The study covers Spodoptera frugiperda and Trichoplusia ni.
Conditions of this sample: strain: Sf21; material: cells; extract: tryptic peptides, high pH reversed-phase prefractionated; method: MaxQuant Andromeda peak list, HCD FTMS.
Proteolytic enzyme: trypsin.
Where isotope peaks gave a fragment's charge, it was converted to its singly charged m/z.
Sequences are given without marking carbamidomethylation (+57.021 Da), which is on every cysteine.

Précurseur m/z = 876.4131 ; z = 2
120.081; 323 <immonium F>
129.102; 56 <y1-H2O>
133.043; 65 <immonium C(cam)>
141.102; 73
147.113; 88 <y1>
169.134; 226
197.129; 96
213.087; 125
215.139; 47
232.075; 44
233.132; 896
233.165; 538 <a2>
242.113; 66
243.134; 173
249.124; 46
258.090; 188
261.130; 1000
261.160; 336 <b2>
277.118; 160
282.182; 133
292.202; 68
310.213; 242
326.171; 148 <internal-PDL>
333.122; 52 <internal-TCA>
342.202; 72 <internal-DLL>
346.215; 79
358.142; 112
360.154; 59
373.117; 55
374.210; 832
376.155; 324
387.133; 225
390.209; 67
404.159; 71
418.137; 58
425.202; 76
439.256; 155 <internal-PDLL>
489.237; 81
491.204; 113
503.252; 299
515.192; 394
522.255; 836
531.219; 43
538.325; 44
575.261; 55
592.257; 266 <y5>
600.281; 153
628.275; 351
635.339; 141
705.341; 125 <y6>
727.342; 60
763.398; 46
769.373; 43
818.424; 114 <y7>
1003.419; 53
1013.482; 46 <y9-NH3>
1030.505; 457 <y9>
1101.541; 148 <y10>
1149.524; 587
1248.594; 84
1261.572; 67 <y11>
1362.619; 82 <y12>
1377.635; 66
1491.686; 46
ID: IFETCAPDLLTNDDK
Certainty: 99%
Alternatives: none
Mods: only the fixed ones
Molecular formula: C75H118N18O28S
Theoretical neutral mass: 1750.8084 Da
Intensity explained: 26%
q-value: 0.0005
Taxon: Spodoptera frugiperda
Precursor neutral mass: 1750.812 Da
Order not shown by the fragments: I1-F2, P7-D8, T11-D14